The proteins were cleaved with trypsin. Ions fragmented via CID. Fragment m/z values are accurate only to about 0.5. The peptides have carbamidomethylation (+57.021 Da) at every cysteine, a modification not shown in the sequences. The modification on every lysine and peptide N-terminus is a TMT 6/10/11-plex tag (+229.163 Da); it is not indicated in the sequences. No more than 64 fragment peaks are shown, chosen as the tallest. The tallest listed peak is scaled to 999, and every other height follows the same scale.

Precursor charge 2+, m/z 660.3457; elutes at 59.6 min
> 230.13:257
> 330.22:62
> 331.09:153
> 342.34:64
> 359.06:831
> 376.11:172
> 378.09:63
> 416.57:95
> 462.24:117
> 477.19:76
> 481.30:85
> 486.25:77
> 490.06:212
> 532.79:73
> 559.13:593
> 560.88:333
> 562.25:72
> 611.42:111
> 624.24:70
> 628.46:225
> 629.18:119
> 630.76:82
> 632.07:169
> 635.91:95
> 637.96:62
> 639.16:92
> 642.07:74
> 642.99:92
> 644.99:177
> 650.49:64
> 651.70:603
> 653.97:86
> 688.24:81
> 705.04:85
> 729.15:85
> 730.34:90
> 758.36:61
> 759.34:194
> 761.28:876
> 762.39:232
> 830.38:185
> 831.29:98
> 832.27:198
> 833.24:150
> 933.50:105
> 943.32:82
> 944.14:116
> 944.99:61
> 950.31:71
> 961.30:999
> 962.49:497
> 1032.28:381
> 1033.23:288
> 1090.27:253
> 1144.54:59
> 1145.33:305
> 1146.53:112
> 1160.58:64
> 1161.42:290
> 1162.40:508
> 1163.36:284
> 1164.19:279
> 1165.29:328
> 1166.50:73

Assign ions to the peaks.
m/z 331.09: a1
m/z 359.06: y3 or b1
m/z 462.24: a2
m/z 481.30: y9(2+)
m/z 490.06: b2
m/z 559.13: y5
m/z 632.07: b4
m/z 688.24: y6
m/z 759.34: y7
m/z 761.28: b5
m/z 762.39: b5+i
m/z 830.38: y8
m/z 831.29: y8+i
m/z 832.27: b6
m/z 943.32: b7-H2O or y9-H2O
m/z 961.30: y9
m/z 962.49: y9+i
m/z 1032.28: b8
m/z 1033.23: b8+i
m/z 1145.33: b9
m/z 1146.53: b9+i

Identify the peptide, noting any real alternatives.
- EMAAEAEALR (0.99)

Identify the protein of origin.
Bis(5'-adenosyl)-triphosphatase (Fhit, O89106, Mus musculus), residues 136 to 145.

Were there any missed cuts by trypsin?
Missed cleavages: none.

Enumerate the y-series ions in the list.
y5, y6, y7, y8 and y9.